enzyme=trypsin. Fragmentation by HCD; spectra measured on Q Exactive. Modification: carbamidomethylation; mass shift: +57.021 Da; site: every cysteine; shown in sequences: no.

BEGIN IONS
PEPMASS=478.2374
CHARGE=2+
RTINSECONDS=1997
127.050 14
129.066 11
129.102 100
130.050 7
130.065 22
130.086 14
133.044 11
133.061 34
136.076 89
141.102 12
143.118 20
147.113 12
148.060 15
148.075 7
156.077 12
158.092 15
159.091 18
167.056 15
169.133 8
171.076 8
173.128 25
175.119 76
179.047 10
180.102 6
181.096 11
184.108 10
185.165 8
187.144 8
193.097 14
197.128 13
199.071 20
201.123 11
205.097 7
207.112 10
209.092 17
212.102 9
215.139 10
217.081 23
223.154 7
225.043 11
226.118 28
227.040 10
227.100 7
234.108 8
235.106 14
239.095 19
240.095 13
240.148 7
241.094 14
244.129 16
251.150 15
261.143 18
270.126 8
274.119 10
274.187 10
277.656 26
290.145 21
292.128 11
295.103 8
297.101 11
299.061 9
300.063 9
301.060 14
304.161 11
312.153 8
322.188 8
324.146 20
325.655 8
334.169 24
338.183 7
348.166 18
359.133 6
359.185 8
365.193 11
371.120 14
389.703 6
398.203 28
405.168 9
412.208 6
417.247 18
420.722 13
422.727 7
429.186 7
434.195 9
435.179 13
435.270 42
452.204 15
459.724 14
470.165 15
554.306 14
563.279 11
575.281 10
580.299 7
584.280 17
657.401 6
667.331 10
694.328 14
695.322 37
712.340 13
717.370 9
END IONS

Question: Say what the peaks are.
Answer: y1-H2O (130.05); y1 (148.06); imm W (159.09); b2-H2O (226.12); b2-NH3 (227.10); b2 (244.13); y2 (261.14); b5(2+) (348.17); y3 (398.20); y6-NH3(2+) (412.21); y6(2+) (420.72); y4 (584.28); a5 (667.33); y5-H2O (694.33); b5 (695.32); y5 (712.34)

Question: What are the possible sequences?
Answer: DKQWHLE (0.99)

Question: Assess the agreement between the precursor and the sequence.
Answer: Referenced to the computed m/z of 478.2352, the error is +4.5 ppm.

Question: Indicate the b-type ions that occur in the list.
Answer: b2 and b5.